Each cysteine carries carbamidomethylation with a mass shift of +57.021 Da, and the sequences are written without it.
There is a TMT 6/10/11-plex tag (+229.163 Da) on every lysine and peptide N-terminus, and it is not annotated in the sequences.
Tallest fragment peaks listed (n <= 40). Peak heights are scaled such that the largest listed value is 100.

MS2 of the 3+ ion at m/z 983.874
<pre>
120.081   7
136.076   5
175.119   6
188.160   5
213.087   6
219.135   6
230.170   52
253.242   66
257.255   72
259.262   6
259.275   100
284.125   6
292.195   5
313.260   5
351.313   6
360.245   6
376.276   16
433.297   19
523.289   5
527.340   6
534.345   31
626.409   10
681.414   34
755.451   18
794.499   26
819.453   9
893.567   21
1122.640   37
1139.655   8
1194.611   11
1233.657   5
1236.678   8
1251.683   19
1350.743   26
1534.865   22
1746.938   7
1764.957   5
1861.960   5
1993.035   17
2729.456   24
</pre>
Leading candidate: M(ox)TIVEIRDPDAIVEGGDVLFTGK
Confidence in the match: firm, 99%
Also possible: n/a
Chemical formula: C125[13C]8H219N29[15N]2O41S | Monoisotopic mass: 2948.5935 Da | Intensity explained: 54% | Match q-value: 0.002 | Source protein: Dimethylargininase (MGAL_10B057303, A0A8B6D255) | Organism: Mytilus galloprovincialis | Stretches of unproven order: M1-T2, I3-E5, I6-R7, P9-D10, A11-I12, G15-D17
Fragment assignments:
<pre>
120.081   7 "imm F"
136.076   5 "?"
175.119   6 "?"
188.160   5 "?"
213.087   6 "?"
219.135   6 "?"
230.170   52 "intact tag"
253.242   66 "?"
257.255   72 "?"
259.262   6 "?"
259.275   100 "?"
284.125   6 "internal PDA"
292.195   5 "?"
313.260   5 "?"
351.313   6 "?"
360.245   6 "?"
376.276   16 "y1"
433.297   19 "y2"
523.289   5 "?"
527.340   6 "b3-CH4SO"
534.345   31 "y3"
626.409   10 "b4-CH4SO"
681.414   34 "y4"
755.451   18 "b5-CH4SO"
794.499   26 "y5"
819.453   9 "b5"
893.567   21 "y6"
1122.640   37 "y9"
1139.655   8 "?"
1194.611   11 "?"
1233.657   5 "y10-H2O"
1236.678   8 "y21++"
1251.683   19 "y10"
1350.743   26 "y11"
1534.865   22 "y13"
1746.938   7 "y15"
1764.957   5 "?"
1861.960   5 "y16"
1993.035   17 "b17-CH4SO"
2729.456   24 "?"
</pre>

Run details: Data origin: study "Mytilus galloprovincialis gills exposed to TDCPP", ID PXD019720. organism=Mytilus galloprovincialis. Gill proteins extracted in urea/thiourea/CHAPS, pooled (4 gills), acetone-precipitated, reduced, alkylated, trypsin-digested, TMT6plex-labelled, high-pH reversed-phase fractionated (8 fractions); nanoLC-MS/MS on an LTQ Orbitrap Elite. Conditions of this sample: run type: fraction series; material: gills; mixed conditions: control, solvent control (acetone) and TDCPP 10 µg/L at 7 and 28 days; extract: high pH reversed-phase peptide fraction; fraction: fraction 5. Digested with trypsin. The instrument used was LTQ Orbitrap Elite.